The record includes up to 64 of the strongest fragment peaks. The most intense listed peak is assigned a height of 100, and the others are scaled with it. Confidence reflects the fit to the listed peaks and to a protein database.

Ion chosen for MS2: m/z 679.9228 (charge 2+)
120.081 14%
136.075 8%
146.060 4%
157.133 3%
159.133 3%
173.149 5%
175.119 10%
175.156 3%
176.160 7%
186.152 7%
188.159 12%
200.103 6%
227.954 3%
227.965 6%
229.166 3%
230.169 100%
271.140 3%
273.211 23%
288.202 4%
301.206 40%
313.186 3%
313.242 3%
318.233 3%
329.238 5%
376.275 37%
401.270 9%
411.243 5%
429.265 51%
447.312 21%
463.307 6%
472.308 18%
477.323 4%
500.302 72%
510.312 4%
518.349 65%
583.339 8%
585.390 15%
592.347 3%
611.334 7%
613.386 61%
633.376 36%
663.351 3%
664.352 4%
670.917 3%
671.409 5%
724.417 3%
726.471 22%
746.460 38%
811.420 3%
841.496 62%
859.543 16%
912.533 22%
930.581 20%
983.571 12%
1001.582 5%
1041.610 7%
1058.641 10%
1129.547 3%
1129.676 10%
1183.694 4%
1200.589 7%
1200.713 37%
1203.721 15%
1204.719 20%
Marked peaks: y(1) = 376.275 | y(2) = 447.312 | y(3) = 518.349 | y(4) = 633.376 | y(5) = 746.460 | y(6) = 859.543 | y(7) = 930.581 | y(8) = 1058.641 | b(1) = 301.206 | b(2) = 429.265 | b(3) = 500.302 | b(4) = 613.386 | b(5) = 726.471 | b(6) = 841.496 | b(7) = 912.533 | b(8) = 983.571 | y(8)-NH3 = 1041.610 | a(1) = 273.211 | a(2) = 401.270 | a(3) = 472.308 | a(4) = 585.390 | precursor-H2O^2 = 670.917 | precursor-NH3^2 = 671.409 | internal QA = 200.103 | internal QAI = 313.186 | whole tag = 230.169
Proposed sequence: [TMT6plex]-AQAIIDAAK[TMT6plex] (prob. 99%)
Modified residues: a TMT 6/10/11-plex tag on the N-terminus and a TMT 6/10/11-plex tag on K9; Elemental formula: C55[13C]8H109N13[15N]2O17; Calculated mass: 1357.8335 Da; Precursor mass error: -1.8 ppm; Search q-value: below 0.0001; Organism: Drosophila melanogaster; Observed mass: 1357.831 Da; Order taken from the database: none

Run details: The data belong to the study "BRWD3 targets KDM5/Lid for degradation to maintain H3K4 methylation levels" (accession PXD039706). The biological material was derived from Drosophila melanogaster. Conditions of this sample: material: embryos; time: 18-24 h after egg laying; extract: anti-HA immunoprecipitation; mixed conditions: BRWD3-HA IP and Oregon-R control IP, 3 replicates each. Digestion was done with trypsin. Data were collected with HCD fragmentation on Orbitrap Fusion.